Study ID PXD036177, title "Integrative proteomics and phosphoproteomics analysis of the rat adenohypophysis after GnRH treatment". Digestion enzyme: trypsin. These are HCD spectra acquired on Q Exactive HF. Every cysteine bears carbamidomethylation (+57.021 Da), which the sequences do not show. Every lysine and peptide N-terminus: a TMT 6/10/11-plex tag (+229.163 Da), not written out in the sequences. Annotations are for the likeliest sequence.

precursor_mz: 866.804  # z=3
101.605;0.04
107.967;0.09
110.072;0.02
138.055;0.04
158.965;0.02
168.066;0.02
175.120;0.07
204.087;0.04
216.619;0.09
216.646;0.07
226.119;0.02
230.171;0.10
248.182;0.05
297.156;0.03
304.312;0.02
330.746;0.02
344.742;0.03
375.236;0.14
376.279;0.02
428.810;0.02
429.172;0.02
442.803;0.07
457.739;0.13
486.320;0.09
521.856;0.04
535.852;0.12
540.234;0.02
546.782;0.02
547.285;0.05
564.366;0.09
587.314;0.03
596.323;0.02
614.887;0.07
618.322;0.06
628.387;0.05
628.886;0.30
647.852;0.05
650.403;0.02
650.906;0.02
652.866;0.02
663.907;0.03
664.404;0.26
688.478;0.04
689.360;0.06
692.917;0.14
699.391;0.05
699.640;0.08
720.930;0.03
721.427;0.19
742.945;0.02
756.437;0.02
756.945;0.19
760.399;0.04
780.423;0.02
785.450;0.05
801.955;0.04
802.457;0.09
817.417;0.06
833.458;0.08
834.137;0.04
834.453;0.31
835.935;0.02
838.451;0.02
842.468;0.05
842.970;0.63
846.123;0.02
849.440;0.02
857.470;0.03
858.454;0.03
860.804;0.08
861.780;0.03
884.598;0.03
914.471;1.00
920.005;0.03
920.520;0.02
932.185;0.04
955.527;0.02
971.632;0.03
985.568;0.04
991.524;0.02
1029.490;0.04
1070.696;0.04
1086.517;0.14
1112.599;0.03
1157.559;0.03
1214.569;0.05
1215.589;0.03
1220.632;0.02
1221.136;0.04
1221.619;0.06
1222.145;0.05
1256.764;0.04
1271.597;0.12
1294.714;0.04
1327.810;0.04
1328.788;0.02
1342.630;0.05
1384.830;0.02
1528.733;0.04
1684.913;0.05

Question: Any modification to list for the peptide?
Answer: None.

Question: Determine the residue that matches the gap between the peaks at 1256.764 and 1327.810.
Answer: Here the gap is 71.046, a match for alanine (A) with its residue mass of 71.037.

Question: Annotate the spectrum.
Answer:
- y10, 914.471
- b14 2+, 842.970
- b14-NH3 2+, 834.453
- b8 2+, 628.886
- b9 2+, 664.404
- b12 2+, 756.945
- b11 2+, 721.427
- y3, 375.236
- b10 2+, 692.917
- y12, 1086.517
- y10 2+, 457.739
- b6 2+, 535.852
- y15, 1271.597
- intact tag, 230.171
- b5 2+, 486.320
- b7 2+, 564.366
- precursor-H2O 3+, 860.804
- b4 2+, 442.803
- y1, 175.120
- y7, 689.360
- y9, 817.417
- y6, 618.322
- b13 2+, 785.450
- y16, 1342.630
- y5, 547.285
- b14, 1684.913
- y14, 1214.569
- b6, 1070.696
- b8, 1256.764
- b2, 688.478
- y8, 760.399
- b9, 1327.810
- y11, 1029.490
- b4, 884.598
- b2 2+, 344.742
- b16 2+, 920.005
- y13, 1157.559
- b21 2+, 1112.599
- b5, 971.632
- int(PGAA), 297.156
- int(PGA), 226.119
- b10, 1384.830
- b17 2+, 955.527

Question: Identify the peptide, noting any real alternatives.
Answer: TKPVSVGEAGGAGDPGAAAGDSLR
Confidence: secure

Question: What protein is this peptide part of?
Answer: Nonsense-mediated mRNA decay factor SMG8 (Smg8, D3ZQ80), residues 94 to 117.

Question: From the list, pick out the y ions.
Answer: y1, y3, y5, y6, y7, y8, y9, y10, y11, y12, y13, y14, y15 and y16.

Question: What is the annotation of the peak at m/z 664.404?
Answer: The peak at m/z 664.404 comes from b9 2+, that is, the first 9 residues (TKPVSVGEA), charge 2+.

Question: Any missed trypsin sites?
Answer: No, none.